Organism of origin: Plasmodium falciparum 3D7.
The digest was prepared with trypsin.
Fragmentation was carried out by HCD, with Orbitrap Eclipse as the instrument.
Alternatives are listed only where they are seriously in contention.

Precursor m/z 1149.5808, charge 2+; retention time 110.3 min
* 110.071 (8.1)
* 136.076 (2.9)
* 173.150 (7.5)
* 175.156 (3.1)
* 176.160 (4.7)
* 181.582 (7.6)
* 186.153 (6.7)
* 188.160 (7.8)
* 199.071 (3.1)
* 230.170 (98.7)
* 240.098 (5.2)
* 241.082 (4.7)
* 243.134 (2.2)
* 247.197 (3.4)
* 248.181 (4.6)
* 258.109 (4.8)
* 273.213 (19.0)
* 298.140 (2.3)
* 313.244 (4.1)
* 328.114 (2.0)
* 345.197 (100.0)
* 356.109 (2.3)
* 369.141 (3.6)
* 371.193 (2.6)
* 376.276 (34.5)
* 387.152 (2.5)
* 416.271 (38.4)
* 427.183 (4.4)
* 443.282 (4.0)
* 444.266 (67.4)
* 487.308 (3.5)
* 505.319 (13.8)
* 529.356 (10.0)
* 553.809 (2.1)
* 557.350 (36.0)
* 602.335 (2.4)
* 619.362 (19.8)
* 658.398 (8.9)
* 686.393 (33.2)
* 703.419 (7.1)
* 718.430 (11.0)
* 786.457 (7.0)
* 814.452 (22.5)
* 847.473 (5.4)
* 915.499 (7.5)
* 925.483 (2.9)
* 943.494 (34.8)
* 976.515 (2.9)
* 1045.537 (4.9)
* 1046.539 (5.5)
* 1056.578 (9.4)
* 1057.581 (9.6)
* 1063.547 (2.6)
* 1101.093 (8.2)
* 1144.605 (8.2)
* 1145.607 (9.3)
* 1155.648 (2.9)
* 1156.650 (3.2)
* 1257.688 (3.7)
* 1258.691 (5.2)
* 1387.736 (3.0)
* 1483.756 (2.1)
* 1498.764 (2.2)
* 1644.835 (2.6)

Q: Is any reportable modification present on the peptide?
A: Yes, it carries a TMT 6/10/11-plex tag on the N-terminus, phosphorylation on S9 and a TMT 6/10/11-plex tag on K15.

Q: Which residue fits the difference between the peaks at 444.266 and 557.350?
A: A residue mass of 113.084, that of leucine or isoleucine (L/I), matches the observed gap of 113.084.

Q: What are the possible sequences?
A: [TMT6plex]-DVIEQEIVS[Phospho]EEVNEK[TMT6plex] - very strong, 99%

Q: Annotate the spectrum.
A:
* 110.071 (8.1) ?
* 136.076 (2.9) ?
* 173.150 (7.5) ?
* 175.156 (3.1) ?
* 176.160 (4.7) ?
* 181.582 (7.6) ?
* 186.153 (6.7) ?
* 188.160 (7.8) ?
* 199.071 (3.1) ?
* 230.170 (98.7) cleaved tag
* 240.098 (5.2) EQ-H2O internal
* 241.082 (4.7) ?
* 243.134 (2.2) IE internal
* 247.197 (3.4) ?
* 248.181 (4.6) ?
* 258.109 (4.8) EQ internal
* 273.213 (19.0) ?
* 298.140 (2.3) ?
* 313.244 (4.1) ?
* 328.114 (2.0) ?
* 345.197 (100.0) b1
* 356.109 (2.3) ?
* 369.141 (3.6) EQE-H2O internal
* 371.193 (2.6) IEQ internal
* 376.276 (34.5) y1
* 387.152 (2.5) EQE internal
* 416.271 (38.4) a2
* 427.183 (4.4) ?
* 443.282 (4.0) ?
* 444.266 (67.4) b2
* 487.308 (3.5) y2-H2O
* 505.319 (13.8) y2
* 529.356 (10.0) a3
* 553.809 (2.1) ?
* 557.350 (36.0) b3
* 602.335 (2.4) y3-NH3
* 619.362 (19.8) y3
* 658.398 (8.9) a4
* 686.393 (33.2) b4
* 703.419 (7.1) ?
* 718.430 (11.0) y4
* 786.457 (7.0) a5
* 814.452 (22.5) b5
* 847.473 (5.4) y5
* 915.499 (7.5) a6
* 925.483 (2.9) b6-H2O
* 943.494 (34.8) b6
* 976.515 (2.9) y6
* 1045.537 (4.9) y7-H3PO4
* 1046.539 (5.5) y7-H3PO4 13C
* 1056.578 (9.4) b7
* 1057.581 (9.6) b7 13C
* 1063.547 (2.6) ?
* 1101.093 (8.2) ?
* 1144.605 (8.2) y8-H3PO4
* 1145.607 (9.3) y8-H3PO4 13C
* 1155.648 (2.9) b8
* 1156.650 (3.2) b8 13C
* 1257.688 (3.7) y9-H3PO4
* 1258.691 (5.2) y9-H3PO4 13C
* 1387.736 (3.0) ?
* 1483.756 (2.1) ?
* 1498.764 (2.2) ?
* 1644.835 (2.6) ?

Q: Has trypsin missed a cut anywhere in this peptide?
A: No missed sites.